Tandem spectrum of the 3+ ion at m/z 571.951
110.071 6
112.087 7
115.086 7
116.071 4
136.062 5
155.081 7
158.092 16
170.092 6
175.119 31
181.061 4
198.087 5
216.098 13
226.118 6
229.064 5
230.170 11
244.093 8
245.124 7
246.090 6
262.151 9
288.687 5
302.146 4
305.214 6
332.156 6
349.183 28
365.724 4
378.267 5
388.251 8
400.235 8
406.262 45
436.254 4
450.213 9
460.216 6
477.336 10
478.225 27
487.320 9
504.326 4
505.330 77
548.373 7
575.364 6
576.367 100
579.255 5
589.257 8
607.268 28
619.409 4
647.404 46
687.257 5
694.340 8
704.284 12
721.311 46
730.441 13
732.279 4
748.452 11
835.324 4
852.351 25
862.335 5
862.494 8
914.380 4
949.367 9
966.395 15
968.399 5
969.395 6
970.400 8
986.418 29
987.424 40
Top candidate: [+304.2071]-TVAATNMNEESSR
Confidence: 99%
Also possible: -
Chemical formula: C62[13C]7H117N19[15N]2O27S | Matched intensity: 74% | Bonds covered: 12 of 12 | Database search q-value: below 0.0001 | Measured neutral mass: 1712.831 Da | Order not fixed by the main ion series: none
Peak annotations:
y1	175.12
y2	262.15
y3	349.18
y4	478.23
y5	607.27
y6	721.31
y7	852.35
y8	966.40
b1	406.26
b2	505.33
b3	576.37
b4	647.40
b5	748.45
b6	862.49
y1-17	158.09
y2-17	245.12
y3-17	332.16
y4-18	460.22
y5-18	589.26
y6-17	704.28
y7-17	835.32
y8-17	949.37
b2-18	487.32
b5-18	730.44
a1	378.27
a2	477.34
a3	548.37
a4	619.41
internal TN-18	198.09
internal TN	216.10
internal NE	244.09
internal NM	246.09
imm(R-17)	112.09
intact tag	305.21

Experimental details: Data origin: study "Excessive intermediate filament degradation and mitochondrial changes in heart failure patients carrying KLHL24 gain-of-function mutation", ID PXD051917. The sample derives from Homo sapiens. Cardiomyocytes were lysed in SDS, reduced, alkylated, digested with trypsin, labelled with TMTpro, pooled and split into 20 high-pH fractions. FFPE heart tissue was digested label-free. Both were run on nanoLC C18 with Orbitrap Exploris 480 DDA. Cleaved with trypsin. The instrument was Orbitrap Exploris 480, and the fragmentation method was HCD.